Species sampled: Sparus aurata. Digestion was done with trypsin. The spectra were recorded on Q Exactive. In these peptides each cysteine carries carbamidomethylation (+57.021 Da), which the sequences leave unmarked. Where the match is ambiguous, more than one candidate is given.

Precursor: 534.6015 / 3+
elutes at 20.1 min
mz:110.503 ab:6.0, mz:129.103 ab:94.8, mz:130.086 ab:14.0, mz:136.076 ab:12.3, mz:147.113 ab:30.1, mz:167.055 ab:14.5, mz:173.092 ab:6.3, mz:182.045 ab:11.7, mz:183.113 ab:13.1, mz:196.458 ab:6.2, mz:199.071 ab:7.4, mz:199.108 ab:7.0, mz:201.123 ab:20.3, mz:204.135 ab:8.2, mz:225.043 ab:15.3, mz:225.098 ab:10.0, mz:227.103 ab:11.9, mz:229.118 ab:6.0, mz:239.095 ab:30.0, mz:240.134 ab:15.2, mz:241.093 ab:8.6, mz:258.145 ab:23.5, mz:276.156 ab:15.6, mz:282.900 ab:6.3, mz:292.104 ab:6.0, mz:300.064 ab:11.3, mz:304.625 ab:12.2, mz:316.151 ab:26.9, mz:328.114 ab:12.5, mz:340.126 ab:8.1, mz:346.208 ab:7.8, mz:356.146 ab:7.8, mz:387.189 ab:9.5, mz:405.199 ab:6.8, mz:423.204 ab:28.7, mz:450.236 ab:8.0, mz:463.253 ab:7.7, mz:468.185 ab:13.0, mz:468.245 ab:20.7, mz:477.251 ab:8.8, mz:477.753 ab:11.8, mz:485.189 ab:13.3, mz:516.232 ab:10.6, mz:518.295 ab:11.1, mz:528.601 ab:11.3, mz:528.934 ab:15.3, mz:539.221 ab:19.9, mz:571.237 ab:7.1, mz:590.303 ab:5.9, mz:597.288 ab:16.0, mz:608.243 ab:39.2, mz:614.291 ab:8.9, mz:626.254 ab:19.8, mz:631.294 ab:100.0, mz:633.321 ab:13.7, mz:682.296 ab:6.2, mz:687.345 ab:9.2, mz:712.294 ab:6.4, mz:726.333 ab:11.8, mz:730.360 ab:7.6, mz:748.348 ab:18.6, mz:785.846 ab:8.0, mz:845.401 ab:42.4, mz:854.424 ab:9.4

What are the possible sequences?
EVKEEEKVPEEEK (0.99)

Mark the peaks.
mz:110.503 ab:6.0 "?", mz:129.103 ab:94.8 "y1-H2O", mz:130.086 ab:14.0 "y1-NH3", mz:136.076 ab:12.3 "?", mz:147.113 ab:30.1 "y1", mz:167.055 ab:14.5 "?", mz:173.092 ab:6.3 "?", mz:182.045 ab:11.7 "?", mz:183.113 ab:13.1 "?", mz:196.458 ab:6.2 "?", mz:199.071 ab:7.4 "?", mz:199.108 ab:7.0 "?", mz:201.123 ab:20.3 "a2", mz:204.135 ab:8.2 "?", mz:225.043 ab:15.3 "?", mz:225.098 ab:10.0 "?", mz:227.103 ab:11.9 "?", mz:229.118 ab:6.0 "b2", mz:239.095 ab:30.0 "?", mz:240.134 ab:15.2 "?", mz:241.093 ab:8.6 "?", mz:258.145 ab:23.5 "y2-H2O", mz:276.156 ab:15.6 "y2", mz:282.900 ab:6.3 "?", mz:292.104 ab:6.0 "?", mz:300.064 ab:11.3 "?", mz:304.625 ab:12.2 "?", mz:316.151 ab:26.9 "y5 2+", mz:328.114 ab:12.5 "?", mz:340.126 ab:8.1 "?", mz:346.208 ab:7.8 "?", mz:356.146 ab:7.8 "internal PEE", mz:387.189 ab:9.5 "y3-H2O", mz:405.199 ab:6.8 "y3", mz:423.204 ab:28.7 "?", mz:450.236 ab:8.0 "?", mz:463.253 ab:7.7 "?", mz:468.185 ab:13.0 "?", mz:468.245 ab:20.7 "b4-H2O", mz:477.251 ab:8.8 "b8-H2O 2+", mz:477.753 ab:11.8 "?", mz:485.189 ab:13.3 "internal PEEE", mz:516.232 ab:10.6 "y4-H2O", mz:518.295 ab:11.1 "?", mz:528.601 ab:11.3 "p-H2O 3+", mz:528.934 ab:15.3 "p-H2O 3+ iso1", mz:539.221 ab:19.9 "?", mz:571.237 ab:7.1 "?", mz:590.303 ab:5.9 "b10-H2O 2+", mz:597.288 ab:16.0 "b5-H2O", mz:608.243 ab:39.2 "?", mz:614.291 ab:8.9 "y10-H2O 2+", mz:626.254 ab:19.8 "?", mz:631.294 ab:100.0 "y5", mz:633.321 ab:13.7 "?", mz:682.296 ab:6.2 "?", mz:687.345 ab:9.2 "y11 2+", mz:712.294 ab:6.4 "?", mz:726.333 ab:11.8 "b6-H2O", mz:730.360 ab:7.6 "y6", mz:748.348 ab:18.6 "?", mz:785.846 ab:8.0 "?", mz:845.401 ab:42.4 "?", mz:854.424 ab:9.4 "b7-H2O"
Probable co-eluting peptide: HSDQASMPDDTAAQK, charge 3, m/z 534.57; its peaks: 225.098 b2, 340.126 b3, 346.208 y3, 468.185 b4, 518.295 y5, 539.221 b5, 626.254 b6, 633.321 y6, 748.348 y7, 845.401 y8